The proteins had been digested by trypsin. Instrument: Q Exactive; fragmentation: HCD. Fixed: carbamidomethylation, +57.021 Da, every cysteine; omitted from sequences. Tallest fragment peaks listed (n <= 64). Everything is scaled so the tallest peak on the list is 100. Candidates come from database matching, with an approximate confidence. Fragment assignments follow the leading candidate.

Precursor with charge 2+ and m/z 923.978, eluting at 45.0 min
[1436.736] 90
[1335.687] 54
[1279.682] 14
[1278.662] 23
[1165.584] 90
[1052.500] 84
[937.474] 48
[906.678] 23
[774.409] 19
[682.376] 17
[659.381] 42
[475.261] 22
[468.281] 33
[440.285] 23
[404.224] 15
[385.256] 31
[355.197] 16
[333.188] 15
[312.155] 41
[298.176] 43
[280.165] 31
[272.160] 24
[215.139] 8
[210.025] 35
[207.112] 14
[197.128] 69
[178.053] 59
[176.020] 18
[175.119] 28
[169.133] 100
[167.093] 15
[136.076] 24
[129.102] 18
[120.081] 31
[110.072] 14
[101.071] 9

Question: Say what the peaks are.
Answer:
175.119: y1
333.188: y3
404.224: y4
475.261: y5
659.381: y7
774.409: y8
937.474: y9
1052.500: y10
1165.584: y11
1278.662: y12
1335.687: y13
1436.736: y14
312.155: b3
682.376: b7
169.133: int. PV-CO
197.128: int. PV
272.160: int. TGL
280.165: int. PVT-H2O
298.176: int. PVT
355.197: int. PVTG
468.281: int. PVTGL
136.076: immonium Y

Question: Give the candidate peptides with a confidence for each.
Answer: VDPVTGLIDYDALAASAR
P(correct): 98%
Alternatives: none in contention

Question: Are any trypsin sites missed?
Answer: No missed sites.

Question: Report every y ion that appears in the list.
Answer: y1, y3, y4, y5, y7, y8, y9, y10, y11, y12, y13 and y14.